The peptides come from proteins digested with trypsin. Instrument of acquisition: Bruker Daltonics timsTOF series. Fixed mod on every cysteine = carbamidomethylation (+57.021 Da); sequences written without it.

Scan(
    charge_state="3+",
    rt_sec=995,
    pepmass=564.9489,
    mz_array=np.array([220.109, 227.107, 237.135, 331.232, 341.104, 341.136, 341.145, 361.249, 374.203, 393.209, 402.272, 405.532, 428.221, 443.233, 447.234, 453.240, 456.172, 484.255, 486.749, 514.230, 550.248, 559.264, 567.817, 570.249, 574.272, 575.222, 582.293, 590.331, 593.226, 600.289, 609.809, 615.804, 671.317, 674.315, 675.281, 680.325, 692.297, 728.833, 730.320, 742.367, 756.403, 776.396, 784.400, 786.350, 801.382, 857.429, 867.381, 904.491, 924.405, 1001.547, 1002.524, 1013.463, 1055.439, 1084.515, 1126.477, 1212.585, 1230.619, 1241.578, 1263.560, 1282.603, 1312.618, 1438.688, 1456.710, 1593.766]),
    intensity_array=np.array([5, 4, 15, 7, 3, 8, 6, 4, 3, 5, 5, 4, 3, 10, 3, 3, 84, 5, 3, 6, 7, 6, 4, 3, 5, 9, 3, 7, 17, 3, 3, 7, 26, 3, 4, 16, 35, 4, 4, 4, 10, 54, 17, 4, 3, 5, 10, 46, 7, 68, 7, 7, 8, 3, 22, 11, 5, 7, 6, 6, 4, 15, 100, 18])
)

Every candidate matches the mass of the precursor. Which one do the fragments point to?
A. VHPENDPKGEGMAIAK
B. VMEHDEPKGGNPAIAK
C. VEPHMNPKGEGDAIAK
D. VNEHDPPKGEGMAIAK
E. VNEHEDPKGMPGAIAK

Selected: A, VHPENDPKGEGMAIAK.

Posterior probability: 99%
Peaks accounted for: y3 = 331.232, y4 = 402.272, y6 = 590.331, y8 = 776.396, y9 = 904.491, y10 = 1001.547, y12 = 1230.619, y12²⁺ = 615.804, y13²⁺ = 680.325, y14 = 1456.710, y15 = 1593.766, b2 = 237.135, b6 = 692.297, y12-H2O = 1212.585, y13-H2O²⁺ = 671.317, y14-H2O = 1438.688, b6-NH3 = 675.281, precursor-NH3³⁺ = 559.264, int PEN = 341.145, int PEND = 456.172